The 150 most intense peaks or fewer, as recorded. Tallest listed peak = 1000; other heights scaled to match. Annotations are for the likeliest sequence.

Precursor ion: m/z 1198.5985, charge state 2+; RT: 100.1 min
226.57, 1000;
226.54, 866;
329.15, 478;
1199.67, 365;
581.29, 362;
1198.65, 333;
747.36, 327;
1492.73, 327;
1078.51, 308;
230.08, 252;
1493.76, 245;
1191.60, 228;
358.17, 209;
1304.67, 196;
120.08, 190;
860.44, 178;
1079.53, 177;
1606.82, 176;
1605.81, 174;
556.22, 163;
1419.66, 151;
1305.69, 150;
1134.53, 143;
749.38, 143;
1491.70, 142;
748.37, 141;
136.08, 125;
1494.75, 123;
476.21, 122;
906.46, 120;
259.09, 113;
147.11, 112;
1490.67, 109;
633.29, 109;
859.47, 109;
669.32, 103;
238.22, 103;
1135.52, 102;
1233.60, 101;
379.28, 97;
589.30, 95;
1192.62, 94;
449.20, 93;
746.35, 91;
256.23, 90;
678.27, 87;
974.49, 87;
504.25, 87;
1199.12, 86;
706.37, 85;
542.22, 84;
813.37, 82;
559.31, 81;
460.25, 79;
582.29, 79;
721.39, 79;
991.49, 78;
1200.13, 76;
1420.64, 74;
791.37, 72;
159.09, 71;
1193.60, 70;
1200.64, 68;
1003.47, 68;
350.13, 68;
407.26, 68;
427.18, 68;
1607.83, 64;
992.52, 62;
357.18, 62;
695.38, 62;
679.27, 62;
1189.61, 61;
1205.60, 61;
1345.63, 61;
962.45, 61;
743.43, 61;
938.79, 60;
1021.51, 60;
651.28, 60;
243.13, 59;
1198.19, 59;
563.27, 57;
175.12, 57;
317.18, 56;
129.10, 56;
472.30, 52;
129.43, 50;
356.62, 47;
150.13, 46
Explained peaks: b3 (329.15), y7 (747.36), y14 (1492.73), y10 (1078.51), b2 (230.08), y11 (1191.60), y12 (1304.67), imm(F) (120.08), y8 (860.44), y15+i (1606.82), y15 (1605.81), y7+i (748.37), b4 (476.21), y1 (147.11), y5 (589.30), internal-DVFS (449.20), b6 (678.27), y4 (460.25), y9 (991.49), b7 (791.37), internal-FSD (350.13), y15+2i (1607.83), b6+i (679.27), precursor-18^2 (1189.61), b11 (1205.60), y1-18 (129.10)
Candidates, best first:
- NDVFSDILGMLISMISAENAQK, 99%
PTMs: none
Elemental formula: C103H170N26O35S2
Monoisotopic mass: 2395.1763 Da
Precursor error: +2.6 ppm
Cleavages seen: 15 of 21
Protein match: Zn-dependent protease-like protein (Ferpe_1908, H9UEL4)
Measured neutral mass: 2395.182 Da

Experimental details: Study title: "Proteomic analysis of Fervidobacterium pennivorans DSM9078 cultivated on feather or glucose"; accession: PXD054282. Sample: Fervidobacterium pennivorans DSM 9078. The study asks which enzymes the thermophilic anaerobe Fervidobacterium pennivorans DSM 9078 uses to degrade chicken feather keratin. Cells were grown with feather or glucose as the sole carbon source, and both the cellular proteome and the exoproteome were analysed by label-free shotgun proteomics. Conditions of this sample: strain: DSM 9078; genome: CP003260. Enzyme used for proteolysis: trypsin. The experiment used Orbitrap Exploris 480 as its mass spectrometer.